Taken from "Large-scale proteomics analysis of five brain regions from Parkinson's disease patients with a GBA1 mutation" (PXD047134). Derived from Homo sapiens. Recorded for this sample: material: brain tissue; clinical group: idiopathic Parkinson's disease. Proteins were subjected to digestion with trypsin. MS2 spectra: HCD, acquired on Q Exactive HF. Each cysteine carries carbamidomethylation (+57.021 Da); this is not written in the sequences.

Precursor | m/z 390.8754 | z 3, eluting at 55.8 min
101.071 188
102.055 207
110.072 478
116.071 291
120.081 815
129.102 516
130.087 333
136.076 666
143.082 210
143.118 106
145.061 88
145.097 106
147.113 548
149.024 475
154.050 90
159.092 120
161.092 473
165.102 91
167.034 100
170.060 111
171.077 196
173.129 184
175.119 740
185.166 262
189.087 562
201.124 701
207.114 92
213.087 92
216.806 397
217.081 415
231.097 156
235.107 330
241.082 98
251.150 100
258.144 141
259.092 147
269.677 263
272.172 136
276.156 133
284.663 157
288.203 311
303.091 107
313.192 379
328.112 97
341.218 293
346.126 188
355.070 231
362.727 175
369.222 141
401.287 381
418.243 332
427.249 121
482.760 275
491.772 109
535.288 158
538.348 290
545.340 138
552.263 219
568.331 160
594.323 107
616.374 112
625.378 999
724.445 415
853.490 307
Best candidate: TSEEVSHILR - almost certain
Molecular formula: C49H83N15O18 | Calculated mass: 1169.6041 Da | Error: +0.3 ppm | Intensity explained: 48% | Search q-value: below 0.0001 | Neutral mass: 1169.604 Da | Stretches of unproven order: none
Assigned peaks: 625.378: y5 | 175.119: y1 | 189.087: b2 | 110.072: imm(H) | 161.092: a2 | 724.445: y6 | 217.081: int SE | 401.287: y3 | 313.192: y5++ | 418.243: y7-H2O++ | 288.203: y2 | 853.490: y7 | 538.348: y4 | 482.760: y8-H2O++ | 269.677: y4++ | 102.055: imm(E) | 171.077: b2-H2O | 346.126: int SEE | 362.727: y6++ | 535.288: y9++ | 231.097: int EE-CO | 259.092: int EE | 427.249: y7++ | 491.772: y8++ | 251.150: int HI | 241.082: int EE-H2O | 328.112: int SEE-H2O